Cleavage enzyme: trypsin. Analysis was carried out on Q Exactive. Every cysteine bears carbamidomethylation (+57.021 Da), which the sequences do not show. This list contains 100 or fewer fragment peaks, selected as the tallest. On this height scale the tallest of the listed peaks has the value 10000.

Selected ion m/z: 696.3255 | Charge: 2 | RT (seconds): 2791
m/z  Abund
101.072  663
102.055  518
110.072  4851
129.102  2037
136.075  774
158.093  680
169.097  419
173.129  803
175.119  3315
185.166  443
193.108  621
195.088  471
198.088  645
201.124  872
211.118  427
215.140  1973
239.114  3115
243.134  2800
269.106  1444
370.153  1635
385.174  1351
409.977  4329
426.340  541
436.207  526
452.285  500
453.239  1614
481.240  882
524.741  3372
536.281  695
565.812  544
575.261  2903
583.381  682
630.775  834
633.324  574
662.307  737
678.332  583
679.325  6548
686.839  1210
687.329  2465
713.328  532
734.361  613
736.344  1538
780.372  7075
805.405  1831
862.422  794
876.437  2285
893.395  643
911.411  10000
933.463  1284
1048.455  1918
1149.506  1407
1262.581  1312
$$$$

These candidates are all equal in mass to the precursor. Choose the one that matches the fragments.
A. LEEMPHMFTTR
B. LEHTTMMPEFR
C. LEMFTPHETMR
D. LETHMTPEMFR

D, i.e. LETHMTPEMFR. Number of matched b and y ions: 4 for A, 8 for B, 5 for C and 10 for D.

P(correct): 0.99
Assignments: 175.119 [y(1)] | 679.325 [y(5)] | 780.372 [y(6)] | 911.411 [y(7)] | 524.741 [y(8)^2+] | 1149.506 [y(9)] | 575.261 [y(9)^2+] | 243.134 [b(2)] | 481.240 [b(4)] | 713.328 [b(6)] | 158.093 [y(1)-NH3] | 893.395 [y(7)-H2O] | 630.775 [y(10)-H2O^2+] | 215.140 [a(2)] | 211.118 [internal-TH-CO] | 239.114 [internal-TH] | 269.106 [internal-HM] | 370.153 [internal-THM] | 102.055 [E immonium] | 110.072 [H immonium]